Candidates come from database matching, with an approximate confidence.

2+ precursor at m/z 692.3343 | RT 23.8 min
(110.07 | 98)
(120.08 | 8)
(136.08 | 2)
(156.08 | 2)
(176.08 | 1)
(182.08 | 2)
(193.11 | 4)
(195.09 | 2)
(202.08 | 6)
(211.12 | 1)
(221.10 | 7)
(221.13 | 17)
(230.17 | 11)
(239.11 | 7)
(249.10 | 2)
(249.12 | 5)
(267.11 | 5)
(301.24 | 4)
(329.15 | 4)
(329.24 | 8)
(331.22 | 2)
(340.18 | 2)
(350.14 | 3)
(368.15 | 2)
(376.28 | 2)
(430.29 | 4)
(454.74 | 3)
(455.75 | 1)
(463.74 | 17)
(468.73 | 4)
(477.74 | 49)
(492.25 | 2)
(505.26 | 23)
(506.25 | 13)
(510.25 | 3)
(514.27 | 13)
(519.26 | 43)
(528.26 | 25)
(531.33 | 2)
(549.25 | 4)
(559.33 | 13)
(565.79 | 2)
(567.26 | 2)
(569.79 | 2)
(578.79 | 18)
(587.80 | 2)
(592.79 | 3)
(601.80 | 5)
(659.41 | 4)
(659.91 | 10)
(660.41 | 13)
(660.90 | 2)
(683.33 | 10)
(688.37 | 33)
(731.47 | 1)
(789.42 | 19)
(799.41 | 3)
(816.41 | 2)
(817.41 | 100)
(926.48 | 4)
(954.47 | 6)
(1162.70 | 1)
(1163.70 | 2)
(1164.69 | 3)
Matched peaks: y1 +Y (182.08) | y2 +F (329.15) | y4 +HT (567.26) | b1 +[TMT6plex]-V (329.24) | b2 +T (430.29) | b3 +E (559.33) | b4 +E (688.37) | b5 +E (817.41) | b6 +H (954.47) | b6²⁺ (477.74) | b7²⁺ +T (528.26) | b8²⁺ +F (601.80) | y4-H2O (549.25) | b5-H2O (799.41) | b6-H2O²⁺ (468.73) | b7-H2O²⁺ (519.26) | b8-H2O²⁺ (592.79) | a1 (301.24) | a3 (531.33) | a5 (789.42) | a6 (926.48) | precursor-H2O²⁺ (683.33) | int. HT-CO (211.12) | int. HT-H2O (221.10) | int. TF-CO (221.13) | int. HT (239.11) | int. EH-H2O (249.10) | int. TF (249.12) | int. EH (267.11) | int. EHT-H2O (350.14) | int. EHT (368.15) | imm. H (110.07) | imm. F (120.08) | imm. Y (136.08) | intact tag (230.17)
Top hit: [TMT6plex]-VTEEEHTFY
Chance of being right: 0.99
Calculated monoisotopic mass: 1382.6557 Da
Precursor mass error: -1.2 ppm
Bonds covered: 8 of 8
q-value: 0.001
Neutral mass: 1382.654 Da
Termini: one end was not made by the enzyme
Residues the ladder does not order: none

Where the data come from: The sample originates from Chryseobacterium sp. P567. Sample conditions: strain: WX1; material: cells; time: 24 h; medium: doxycycline degradation medium. The proteins were cleaved with trypsin. Fragment spectra were generated by HCD and measured on Orbitrap Exploris 480.